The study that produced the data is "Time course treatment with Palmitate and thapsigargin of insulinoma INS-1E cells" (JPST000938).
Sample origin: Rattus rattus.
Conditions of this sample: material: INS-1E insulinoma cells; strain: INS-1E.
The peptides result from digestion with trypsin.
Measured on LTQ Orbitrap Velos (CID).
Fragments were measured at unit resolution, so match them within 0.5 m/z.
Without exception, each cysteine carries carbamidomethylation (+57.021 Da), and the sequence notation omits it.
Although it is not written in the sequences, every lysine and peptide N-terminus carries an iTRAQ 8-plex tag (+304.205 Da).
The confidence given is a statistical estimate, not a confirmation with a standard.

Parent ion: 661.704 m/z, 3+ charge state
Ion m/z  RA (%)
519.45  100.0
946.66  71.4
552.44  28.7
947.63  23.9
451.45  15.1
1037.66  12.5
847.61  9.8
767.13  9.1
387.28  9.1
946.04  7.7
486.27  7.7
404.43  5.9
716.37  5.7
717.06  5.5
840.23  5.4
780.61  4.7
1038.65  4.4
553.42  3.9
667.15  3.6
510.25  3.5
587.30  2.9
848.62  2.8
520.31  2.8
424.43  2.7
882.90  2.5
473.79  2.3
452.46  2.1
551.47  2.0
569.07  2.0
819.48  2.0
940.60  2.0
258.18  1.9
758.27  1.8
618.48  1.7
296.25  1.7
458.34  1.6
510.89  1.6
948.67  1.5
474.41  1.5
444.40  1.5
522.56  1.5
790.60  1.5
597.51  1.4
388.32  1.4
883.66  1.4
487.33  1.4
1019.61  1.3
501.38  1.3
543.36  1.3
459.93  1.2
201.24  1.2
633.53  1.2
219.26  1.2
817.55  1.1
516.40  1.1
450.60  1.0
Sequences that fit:
1. VTLNDVPCEVTK (99%)
Formula: C72[13C]14H147N21[15N]2O27S | Calculated monoisotopic mass: 1982.0968 Da | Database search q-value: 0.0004
Fragment assignments: 451.45 (y1) | 552.44 (y2) | 780.61 (y4) | 1037.66 (y6) | 519.45 (y6^2) | 569.07 (y7^2) | 404.43 (b1) | 847.61 (b5) | 946.66 (b6) | 473.79 (b6^2) | 667.15 (b9^2) | 767.13 (b11^2) | 452.46 (y1 iso1) | 553.42 (y2 iso1) | 848.62 (b5 iso1) | 947.63 (b6 iso1) | 1038.65 (y6 iso1)